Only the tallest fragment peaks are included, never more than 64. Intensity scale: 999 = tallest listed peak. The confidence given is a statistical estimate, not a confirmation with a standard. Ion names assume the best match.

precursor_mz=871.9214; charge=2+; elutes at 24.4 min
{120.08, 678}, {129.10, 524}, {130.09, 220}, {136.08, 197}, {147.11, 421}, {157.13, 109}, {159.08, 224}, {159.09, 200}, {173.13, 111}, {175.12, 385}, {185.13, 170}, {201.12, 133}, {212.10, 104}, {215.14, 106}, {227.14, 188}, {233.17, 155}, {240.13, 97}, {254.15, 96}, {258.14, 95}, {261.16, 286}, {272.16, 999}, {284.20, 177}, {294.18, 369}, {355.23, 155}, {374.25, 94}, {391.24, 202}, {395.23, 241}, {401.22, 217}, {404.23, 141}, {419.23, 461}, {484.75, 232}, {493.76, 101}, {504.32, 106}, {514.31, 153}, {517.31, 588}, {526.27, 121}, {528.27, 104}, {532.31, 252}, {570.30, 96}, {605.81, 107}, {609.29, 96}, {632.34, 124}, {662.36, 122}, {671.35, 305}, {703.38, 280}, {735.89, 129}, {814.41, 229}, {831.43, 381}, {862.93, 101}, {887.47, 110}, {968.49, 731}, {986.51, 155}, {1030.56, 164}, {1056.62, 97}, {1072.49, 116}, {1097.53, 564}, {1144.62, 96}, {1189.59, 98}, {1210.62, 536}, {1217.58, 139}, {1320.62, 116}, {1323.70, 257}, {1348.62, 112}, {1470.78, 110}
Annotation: 147.11 = y1; 294.18 = y2; 395.23 = y3; 526.27 = y4; 1072.49 = y9; 814.41 = y14++; 570.30 = b5; 671.35 = b6; 986.51 = b9; 493.76 = b9++; 1217.58 = b11; 609.29 = b11++; 1348.62 = b12; 129.10 = y1-H2O; 130.09 = y1-NH3; 968.49 = b9-H2O; 484.75 = b9-H2O++; 1189.59 = a11; 1320.62 = a12; 254.15 = GLT-H2O internal; 272.16 = GLT internal; 120.08 = F immonium
Ranking:
* DRQGLTPFAC(cam)AMTFK (confidence 0.99)
Modified residues: carbamidomethylation on C10 | Calculated mass: 1741.8280 Da | Bonds covered: 8 of 14 | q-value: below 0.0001 | From protein: Rabankyrin-5 (ANKFY1, Q9P2R3)

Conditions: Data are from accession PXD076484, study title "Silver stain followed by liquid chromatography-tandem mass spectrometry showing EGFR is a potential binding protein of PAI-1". The specimen is from Homo sapiens. Experimental condition: strain: Panc-1; material: pancreatic ductal adenocarcinoma cells; treatment: pull-down with bait Flag-PAI-1; extract: anti-Flag immunoprecipitate. The digestion used trypsin. Fragmentation was carried out by HCD, with Q Exactive Plus as the instrument.